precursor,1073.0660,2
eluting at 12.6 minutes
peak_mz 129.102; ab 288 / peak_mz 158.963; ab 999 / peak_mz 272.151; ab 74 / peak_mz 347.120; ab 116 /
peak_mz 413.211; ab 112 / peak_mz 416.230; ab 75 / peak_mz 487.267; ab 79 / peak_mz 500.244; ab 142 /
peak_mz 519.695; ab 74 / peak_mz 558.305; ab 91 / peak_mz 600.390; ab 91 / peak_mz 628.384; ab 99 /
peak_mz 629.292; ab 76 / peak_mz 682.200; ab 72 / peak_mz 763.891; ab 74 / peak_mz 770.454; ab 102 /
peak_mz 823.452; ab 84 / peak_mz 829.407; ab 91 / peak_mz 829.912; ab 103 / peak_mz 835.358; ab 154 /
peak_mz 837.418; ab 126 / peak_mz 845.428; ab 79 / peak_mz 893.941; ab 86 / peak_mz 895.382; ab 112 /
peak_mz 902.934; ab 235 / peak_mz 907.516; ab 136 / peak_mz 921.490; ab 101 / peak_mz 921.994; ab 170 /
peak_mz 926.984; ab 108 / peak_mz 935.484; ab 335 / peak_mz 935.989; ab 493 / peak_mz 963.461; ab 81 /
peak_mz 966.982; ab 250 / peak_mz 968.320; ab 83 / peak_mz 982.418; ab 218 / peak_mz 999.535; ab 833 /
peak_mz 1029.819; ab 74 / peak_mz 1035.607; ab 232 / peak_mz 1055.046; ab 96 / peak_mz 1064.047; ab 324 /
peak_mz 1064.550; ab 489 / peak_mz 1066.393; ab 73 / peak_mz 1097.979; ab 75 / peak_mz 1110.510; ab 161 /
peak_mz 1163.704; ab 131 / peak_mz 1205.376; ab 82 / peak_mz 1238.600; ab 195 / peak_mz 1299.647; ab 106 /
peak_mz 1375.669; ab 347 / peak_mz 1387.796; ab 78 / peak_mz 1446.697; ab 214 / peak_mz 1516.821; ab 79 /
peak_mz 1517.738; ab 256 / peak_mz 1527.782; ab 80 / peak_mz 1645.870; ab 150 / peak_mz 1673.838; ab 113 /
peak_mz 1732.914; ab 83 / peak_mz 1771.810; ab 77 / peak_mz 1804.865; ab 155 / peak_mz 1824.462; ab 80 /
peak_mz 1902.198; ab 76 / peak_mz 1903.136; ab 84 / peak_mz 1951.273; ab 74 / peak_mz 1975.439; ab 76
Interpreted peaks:
- 413.211: y3
- 416.230: int KMGV
- 500.244: y4
- 600.390: a6
- 628.384: b6
- 629.292: y5
- 770.454: b8
- 823.452: b15^2+
- 837.418: y15^2+
- 893.941: y16-18^2+
- 895.382: y7
- 902.934: y16^2+
- 907.516: b9
- 926.984: b17-17^2+
- 935.484: b17^2+
- 935.989: b17^2+ isotope
- 966.982: y17^2+
- 982.418: y8
- 999.535: b18^2+
- 1035.607: b10
- 1064.047: precursor-18^2+
- 1064.550: precursor-17^2+
- 1110.510: y9
- 1163.704: b11
- 1238.600: y10
- 1375.669: y11
- 1387.796: b13
- 1446.697: y12
- 1516.821: b14
- 1517.738: y13
- 1645.870: b15
- 1673.838: y15
- 1732.914: b16
- 1804.865: y16
Best hit: VIKMGVAAHKKSHEESHKE
How sure: 99%
Formula: C92H153N29O28S
Theoretical neutral mass: 2144.1161 Da
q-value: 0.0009
From protein: Protein S100-A8 (S100A8, P05109)
Position in protein: 75-93
Species: Homo sapiens
Neutral mass: 2144.117 Da
Residues the ladder does not order: V1-I2, G5-V6

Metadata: Species of origin: Homo sapiens. HLA class I (W6/32) and class II (Tü39, L243) peptide complexes immunoaffinity purified from tissue; peptides analysed by reversed-phase nanoLC-MS/MS on LTQ Orbitrap, five technical replicates per sample; Proteome Discoverer search, unspecific cleavage, 5% FDR. Sample details: material: tumor tissue; clinical group: clear cell renal cell carcinoma; extract: HLA class II peptides (Tü39 and L243 immunoprecipitation). Digestion protocol: none (no protease). Instrument: LTQ Orbitrap (fragmentation by HCD).